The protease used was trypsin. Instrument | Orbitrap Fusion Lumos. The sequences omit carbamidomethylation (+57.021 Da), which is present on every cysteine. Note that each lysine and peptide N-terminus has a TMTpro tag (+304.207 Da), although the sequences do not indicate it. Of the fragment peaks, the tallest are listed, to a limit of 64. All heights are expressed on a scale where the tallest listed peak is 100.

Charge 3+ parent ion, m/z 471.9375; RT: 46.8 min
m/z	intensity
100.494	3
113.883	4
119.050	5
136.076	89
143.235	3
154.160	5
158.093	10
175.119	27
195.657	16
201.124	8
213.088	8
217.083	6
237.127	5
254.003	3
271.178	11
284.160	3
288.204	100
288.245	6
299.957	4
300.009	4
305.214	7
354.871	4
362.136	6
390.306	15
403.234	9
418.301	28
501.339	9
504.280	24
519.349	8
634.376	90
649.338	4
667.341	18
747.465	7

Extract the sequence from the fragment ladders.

The precursor ion at m/z 471.9375 carries charge 3+, so its neutral mass is 1412.791 Da.

y ladder, starting at 19.018 for water plus a proton, read from the C-terminus:
y1 175.119: +156.101 = R
y2 288.204: +113.085 = L/I
y3 403.234: +115.030 = D
y4 504.280: +101.046 = T
y5 667.341: +163.061 = Y
From: last y ion; to: whole peptide (MH+); difference: 746.46 = residues not identified by this step

b ladder as read from the N-terminus, with a proton (1.007) as the base:
b1 418.301: +417.294 = L/I with the terminal +304.21
b2 519.349: +101.048 = T
b3 634.376: +115.027 = D
b4 747.465: +113.089 = L/I

The matched peptide is ITDLYTDLR, calculated mass 1412.784 Da. The steps do not tell L from I, so the letters chosen there are not shown by the ladders.

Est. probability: 0.99
Annotated peaks: 288.20 -> y2, 634.38 -> b3, 136.08 -> imm Y, 418.30 -> b1, 175.12 -> y1, 504.28 -> y4, 667.34 -> y5, 390.31 -> a1, 271.18 -> y2-NH3, 158.09 -> y1-NH3, 403.23 -> y3, 501.34 -> b2-H2O, 519.35 -> b2, 747.47 -> b4, 305.21 -> cleaved tag, 217.08 -> internal TD, 649.34 -> y5-H2O